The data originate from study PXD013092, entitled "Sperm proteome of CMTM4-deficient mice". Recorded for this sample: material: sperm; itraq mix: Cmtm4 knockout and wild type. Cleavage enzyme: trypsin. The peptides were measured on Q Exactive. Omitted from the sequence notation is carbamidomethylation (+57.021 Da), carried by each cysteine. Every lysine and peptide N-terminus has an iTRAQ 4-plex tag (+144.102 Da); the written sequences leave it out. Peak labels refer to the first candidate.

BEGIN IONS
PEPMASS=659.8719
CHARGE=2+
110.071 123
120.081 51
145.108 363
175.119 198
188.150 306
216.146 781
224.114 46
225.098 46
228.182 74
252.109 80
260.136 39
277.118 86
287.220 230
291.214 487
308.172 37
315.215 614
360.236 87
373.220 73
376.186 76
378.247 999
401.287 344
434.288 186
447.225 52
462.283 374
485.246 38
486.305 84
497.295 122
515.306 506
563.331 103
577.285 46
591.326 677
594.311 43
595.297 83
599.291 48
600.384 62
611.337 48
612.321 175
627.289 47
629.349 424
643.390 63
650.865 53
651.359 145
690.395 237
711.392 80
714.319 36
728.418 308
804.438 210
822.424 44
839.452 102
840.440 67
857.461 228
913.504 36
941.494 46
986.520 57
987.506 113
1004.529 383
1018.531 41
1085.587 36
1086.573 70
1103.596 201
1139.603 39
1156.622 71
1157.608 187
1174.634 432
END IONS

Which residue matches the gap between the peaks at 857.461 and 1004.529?
The match is phenylalanine (F): gap 147.068, residue mass 147.068.

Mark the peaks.
378.25 (y2), 216.15 (b1), 591.33 (b4), 315.22 (b2), 515.31 (y3), 291.21 (y1), 629.35 (y4), 1004.53 (y7), 462.28 (b3), 145.11 (cleaved tag), 728.42 (y5), 188.15 (a1), 690.40 (b5), 287.22 (a2), 857.46 (y6), 804.44 (b6), 1103.60 (y8), 434.29 (a3), 612.32 (y4-NH3), 651.36 (prec-NH3^2+), 110.07 (H immonium), 497.30 (y3-H2O), 987.51 (y7-NH3), 563.33 (a4), 839.45 (y6-H2O), 360.24 (y2-H2O), 277.12 (int. FE), 252.11 (int. NH), 711.39 (y5-NH3), 376.19 (int. VFE), 1086.57 (y8-NH3), 840.44 (y6-NH3), 986.52 (y7-H2O), 650.87 (prec-H2O^2+), 120.08 (F immonium), 611.34 (y4-H2O), 224.11 (int. NH-CO), 225.10 (int. HS), 941.49 (b7), 913.50 (a7), 1085.59 (y8-H2O)

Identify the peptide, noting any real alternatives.
AVFEVNHSK
Confidence in the match: very strong, 99%

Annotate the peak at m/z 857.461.
At m/z 857.461: y6, corresponding to the last 6 residues (EVNHSK), charge 1+.

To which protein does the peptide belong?
Succinyl-CoA:3-ketoacid coenzyme A transferase 2A, mitochondrial (Oxct2a, Q9JJN4), residues 472 to 480; the same sequence is also encoded elsewhere (other genes: 1).